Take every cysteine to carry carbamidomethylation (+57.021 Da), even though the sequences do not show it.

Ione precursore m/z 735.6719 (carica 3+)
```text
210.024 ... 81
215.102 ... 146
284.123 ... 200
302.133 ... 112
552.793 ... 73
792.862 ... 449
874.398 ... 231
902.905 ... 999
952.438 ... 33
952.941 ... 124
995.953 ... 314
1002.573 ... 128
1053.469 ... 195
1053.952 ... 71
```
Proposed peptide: VDSVGYGETRPVADN[Ammonia-loss]ATEEGR
Estimated confidence: 30%
Close rivals: another sequence or form 70%
Peaks accounted for: y15++ at 792.862, y16++ at 874.398, y17++ at 902.905, y18++ at 952.438, y19++ at 995.953, y20++ at 1053.469, b2 at 215.102, b3 at 302.133, b3-H2O at 284.123

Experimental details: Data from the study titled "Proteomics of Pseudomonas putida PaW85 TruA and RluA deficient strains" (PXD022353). Sample organism: Pseudomonas putida KT2440. Sample conditions: strain: PaW85 (KT2440 isogenic); material: whole cells; genotype: rluA deletion; medium: M9 glucose + casamino acids; time: mid-log phase. The protein sample was treated with trypsin for digestion. Acquisition was done on LTQ Orbitrap XL.